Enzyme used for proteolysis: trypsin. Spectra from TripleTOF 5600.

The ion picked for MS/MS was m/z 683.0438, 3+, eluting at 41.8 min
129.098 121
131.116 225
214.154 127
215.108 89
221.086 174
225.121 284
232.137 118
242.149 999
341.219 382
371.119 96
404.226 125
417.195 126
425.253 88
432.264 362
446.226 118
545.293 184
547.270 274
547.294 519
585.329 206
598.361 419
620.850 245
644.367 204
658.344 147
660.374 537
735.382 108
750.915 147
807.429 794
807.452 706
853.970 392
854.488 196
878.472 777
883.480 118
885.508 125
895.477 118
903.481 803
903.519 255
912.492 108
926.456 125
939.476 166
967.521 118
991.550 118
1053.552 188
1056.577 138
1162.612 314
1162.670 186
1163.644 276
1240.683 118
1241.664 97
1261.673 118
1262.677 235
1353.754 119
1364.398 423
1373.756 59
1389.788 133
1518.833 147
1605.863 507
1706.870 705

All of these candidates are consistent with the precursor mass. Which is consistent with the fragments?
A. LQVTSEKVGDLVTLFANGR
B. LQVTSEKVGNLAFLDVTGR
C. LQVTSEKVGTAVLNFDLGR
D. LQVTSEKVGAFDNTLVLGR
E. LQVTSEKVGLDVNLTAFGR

LQVTSEKVGNLAFLDVTGR, labeled B. Matching b and y ions: 13 for A, 25 for B, 13 for C, 13 for D and 13 for E.

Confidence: 99%
Ions assigned:
232.14  y2
432.26  y4
547.29  y5
660.37  y6
807.43  y7
404.23  y7^2
878.47  y8
991.55  y9
1162.61  y11
1261.67  y12
1389.79  y13
1518.83  y14
1605.86  y15
853.97  y16^2
903.48  y17^2
967.52  y18^2
242.15  b2
341.22  b3
658.34  b6
885.51  b8
1056.58  b10
585.33  b11^2
1240.68  b12
620.85  b12^2
750.92  b14^2
225.12  b2-NH3
214.15  a2
446.23  internal TSEK